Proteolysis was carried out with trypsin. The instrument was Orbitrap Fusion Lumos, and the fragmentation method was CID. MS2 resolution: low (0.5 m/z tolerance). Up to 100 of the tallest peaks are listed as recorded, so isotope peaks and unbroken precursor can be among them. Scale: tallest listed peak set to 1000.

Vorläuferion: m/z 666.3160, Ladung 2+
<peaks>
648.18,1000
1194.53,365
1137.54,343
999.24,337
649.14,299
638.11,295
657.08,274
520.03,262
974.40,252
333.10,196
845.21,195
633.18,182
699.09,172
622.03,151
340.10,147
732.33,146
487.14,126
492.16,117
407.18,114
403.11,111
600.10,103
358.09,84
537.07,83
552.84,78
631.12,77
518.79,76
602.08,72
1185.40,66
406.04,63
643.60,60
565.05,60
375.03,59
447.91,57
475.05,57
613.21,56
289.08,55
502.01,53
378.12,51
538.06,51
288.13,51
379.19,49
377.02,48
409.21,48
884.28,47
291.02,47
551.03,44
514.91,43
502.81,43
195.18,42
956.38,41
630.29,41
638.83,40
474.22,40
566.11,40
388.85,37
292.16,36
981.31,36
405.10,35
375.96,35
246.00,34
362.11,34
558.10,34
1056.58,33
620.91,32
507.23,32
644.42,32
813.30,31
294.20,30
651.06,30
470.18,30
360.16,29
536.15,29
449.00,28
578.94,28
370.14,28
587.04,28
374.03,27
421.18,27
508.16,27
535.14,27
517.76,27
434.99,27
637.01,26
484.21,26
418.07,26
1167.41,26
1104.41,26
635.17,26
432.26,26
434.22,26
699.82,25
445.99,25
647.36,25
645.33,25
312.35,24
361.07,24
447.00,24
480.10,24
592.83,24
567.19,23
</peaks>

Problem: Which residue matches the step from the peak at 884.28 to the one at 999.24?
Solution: They sit 114.96 apart, and that matches aspartate (D) (residue mass 115.03).

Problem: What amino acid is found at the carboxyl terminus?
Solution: K, lysine.

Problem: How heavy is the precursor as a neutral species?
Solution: With 1.00728 as the proton mass, (m/z − 1.00728) × 2 = 1330.617 Da.

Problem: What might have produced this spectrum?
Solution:
1. HGYELVNADGEK [0.99]

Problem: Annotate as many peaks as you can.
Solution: 333.10 = y_3 | 340.10 = b_3-H2O | 358.09 = b_3 | 407.18 = b_7²⁺ | 487.14 = b_4 | 600.10 = b_5 | 633.18 = y_6 | 657.08 = p-H2O²⁺ | 732.33 = y_7 | 813.30 = b_7 | 845.21 = y_8 | 884.28 = b_8 | 956.38 = y_9-H2O | 974.40 = y_9 | 981.31 = b_9-H2O | 999.24 = b_9 | 1137.54 = y_10 | 1167.41 = b_11-H2O | 1185.40 = b_11 | 1194.53 = y_11